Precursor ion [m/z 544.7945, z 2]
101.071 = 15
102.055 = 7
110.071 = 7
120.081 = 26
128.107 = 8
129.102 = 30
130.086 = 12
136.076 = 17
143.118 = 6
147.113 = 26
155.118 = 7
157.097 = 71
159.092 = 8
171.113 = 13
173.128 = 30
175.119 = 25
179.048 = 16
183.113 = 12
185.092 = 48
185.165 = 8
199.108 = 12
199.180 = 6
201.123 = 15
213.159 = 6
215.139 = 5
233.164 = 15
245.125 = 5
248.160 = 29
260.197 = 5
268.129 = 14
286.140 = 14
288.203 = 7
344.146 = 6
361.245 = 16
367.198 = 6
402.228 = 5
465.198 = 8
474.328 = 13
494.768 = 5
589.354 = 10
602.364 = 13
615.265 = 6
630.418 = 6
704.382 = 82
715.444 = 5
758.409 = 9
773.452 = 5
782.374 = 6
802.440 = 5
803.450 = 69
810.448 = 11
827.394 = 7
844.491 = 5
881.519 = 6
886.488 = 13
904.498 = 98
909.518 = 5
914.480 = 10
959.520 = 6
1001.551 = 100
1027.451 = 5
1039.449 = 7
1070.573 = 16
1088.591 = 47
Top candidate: SPTVDDILTK, probability 99%
Modifications: none | Formula: C47H81N11O18 | Calculated mass: 1087.5761 Da | Error: -1.5 ppm | Matched intensity: 66% | Cleavages seen: 9 of 9 | Precursor neutral mass: 1087.574 Da | Stretches of unproven order: none
Fragment matches:
y(9): 1001.551
y(8): 904.498
y(6): 704.382
a(2): 157.097
y(7): 803.450
b(2): 185.092
int TV-CO: 173.128
y(1)-H2O: 129.102
y(2): 248.160
y(1): 147.113
y(3): 361.245
int TV: 201.123
b(3)-H2O: 268.129
b(3): 286.140
y(4): 474.328
int PT-CO: 171.113
y(8)-H2O: 886.488
int PT: 199.108
y(1)-NH3: 130.086
int TV-H2O: 183.113
y(5): 589.354
b(6): 615.265
b(4)-H2O: 367.198
int DDI: 344.146
int LT: 215.139
y(7)^2+: 402.228

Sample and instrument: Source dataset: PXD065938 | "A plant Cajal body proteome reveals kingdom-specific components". Sample organism: Nicotiana benthamiana. Conditions of this sample: material: leaf nuclear fractions and isolated Cajal bodies; extract: fluorescence-activated sorted nuclei and particles, crosslink reversed; method: label-free, Orbitrap Exploris 480, top20 HCD; pooled peak list. The protease here was trypsin. Fragment peaks have been charge-reduced to 1+ wherever their charge could be determined.